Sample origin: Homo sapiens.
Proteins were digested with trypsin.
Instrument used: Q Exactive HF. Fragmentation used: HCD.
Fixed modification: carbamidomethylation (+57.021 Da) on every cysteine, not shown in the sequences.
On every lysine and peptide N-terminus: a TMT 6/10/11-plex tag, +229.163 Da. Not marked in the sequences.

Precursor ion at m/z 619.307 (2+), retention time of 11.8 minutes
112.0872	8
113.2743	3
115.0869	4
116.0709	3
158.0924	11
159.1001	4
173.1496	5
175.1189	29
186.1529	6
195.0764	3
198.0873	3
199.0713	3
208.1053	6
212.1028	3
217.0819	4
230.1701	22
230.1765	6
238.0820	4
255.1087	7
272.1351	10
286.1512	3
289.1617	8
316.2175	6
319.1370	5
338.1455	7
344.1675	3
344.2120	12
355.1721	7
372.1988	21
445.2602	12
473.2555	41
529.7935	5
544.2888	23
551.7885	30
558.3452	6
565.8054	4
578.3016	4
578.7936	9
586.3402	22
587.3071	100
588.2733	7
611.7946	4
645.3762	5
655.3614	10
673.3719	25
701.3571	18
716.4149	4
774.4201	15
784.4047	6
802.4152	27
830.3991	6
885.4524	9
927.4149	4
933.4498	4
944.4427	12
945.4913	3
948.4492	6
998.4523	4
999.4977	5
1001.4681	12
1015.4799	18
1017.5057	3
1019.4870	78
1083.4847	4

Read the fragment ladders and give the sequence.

The precursor has m/z 619.307 and charge 2+, which gives a neutral mass of 1236.599 Da.

b series read N-terminus first; origin at a proton (1.007):
b1 344.2120: +343.2047 = N with the terminal +229.16
b2 473.2555: +129.0435 = E
b3 586.3402: +113.0847 = L/I
b4 673.3719: +87.0317 = S
b5 802.4152: +129.0433 = E
Gap between the last b ion and the whole peptide (MH+, less water): 417.18 = a gap that this step does not resolve

Putting the steps together: NELSE<417.18>. This is not a full sequence. Leu and Ile weigh the same, so both are written L.

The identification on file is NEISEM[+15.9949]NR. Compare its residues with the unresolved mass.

M[+15.9949]NR weighs 417.179, for the gap of 417.18.
Peptide mass: 1236.597 Da (calculated).

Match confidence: almost certain
Matched peaks: 112.0872 = imm(R-NH3); 158.0924 = y1-NH3; 175.1189 = y1; 230.1701 = tag ion; 272.1351 = y2-NH3; 289.1617 = y2; 316.2175 = a1; 344.2120 = b1; 372.1988 = y3-CH4SO; 445.2602 = a2; 473.2555 = b2; 558.3452 = a3; 586.3402 = b3; 587.3071 = precursor-CH4SO 2+; 588.2733 = y5-CH4SO; 645.3762 = a4; 655.3614 = b4-H2O; 673.3719 = b4; 701.3571 = y6-CH4SO; 774.4201 = a5; 784.4047 = b5-H2O; 802.4152 = b5; 830.3991 = y7-CH4SO; 885.4524 = b6-CH4SO; 999.4977 = b7-CH4SO